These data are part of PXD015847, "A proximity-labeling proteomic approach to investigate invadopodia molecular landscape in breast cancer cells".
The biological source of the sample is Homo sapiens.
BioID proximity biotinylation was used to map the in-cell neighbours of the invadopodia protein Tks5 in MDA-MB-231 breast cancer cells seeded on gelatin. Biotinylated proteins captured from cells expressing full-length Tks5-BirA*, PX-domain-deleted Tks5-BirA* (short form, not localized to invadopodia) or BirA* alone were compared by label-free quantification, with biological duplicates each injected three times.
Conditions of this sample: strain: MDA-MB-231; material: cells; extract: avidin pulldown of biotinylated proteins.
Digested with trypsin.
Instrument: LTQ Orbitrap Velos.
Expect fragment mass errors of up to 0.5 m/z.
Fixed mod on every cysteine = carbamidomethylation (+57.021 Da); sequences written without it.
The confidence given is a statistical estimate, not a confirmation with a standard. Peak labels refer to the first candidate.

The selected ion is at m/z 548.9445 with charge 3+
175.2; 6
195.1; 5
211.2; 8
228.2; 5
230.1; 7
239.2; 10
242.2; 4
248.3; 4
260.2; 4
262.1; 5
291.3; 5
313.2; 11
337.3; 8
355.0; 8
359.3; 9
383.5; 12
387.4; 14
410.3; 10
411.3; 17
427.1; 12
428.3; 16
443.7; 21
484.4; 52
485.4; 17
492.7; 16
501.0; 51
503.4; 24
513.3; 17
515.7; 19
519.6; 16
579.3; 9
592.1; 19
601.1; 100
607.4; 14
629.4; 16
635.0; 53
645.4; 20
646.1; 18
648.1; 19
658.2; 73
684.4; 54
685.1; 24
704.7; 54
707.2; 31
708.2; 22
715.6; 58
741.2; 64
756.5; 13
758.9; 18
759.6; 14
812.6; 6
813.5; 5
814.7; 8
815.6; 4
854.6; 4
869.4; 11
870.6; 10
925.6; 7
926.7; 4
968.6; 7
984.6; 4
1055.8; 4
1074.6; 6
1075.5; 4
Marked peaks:
260.2	y2 +LK
359.3	y3 +V
387.4	y6²⁺ +REE
443.7	y7²⁺ +L
501.0	y8²⁺ +N
601.1	y10²⁺ +EA
658.2	y11²⁺ +N[Deamidated]
715.6	y12²⁺ +N
758.9	y13²⁺ +S
645.4	b6
579.3	b10²⁺
242.2	y2-H2O
756.5	y6-NH3
313.2	b3-NH3
427.1	b4-H2O
635.0	b11-H2O²⁺
684.4	b12-H2O²⁺
Suggested sequence: QSNN[Deamidated]EANLREEVLK - 70%; else QSN[Deamidated]NEANLREEVLK - 25%
These differ only in where the modification sits.
From protein: Programmed cell death 6-interacting protein (PDCD6IP, Q8WUM4)
Residues: 641-654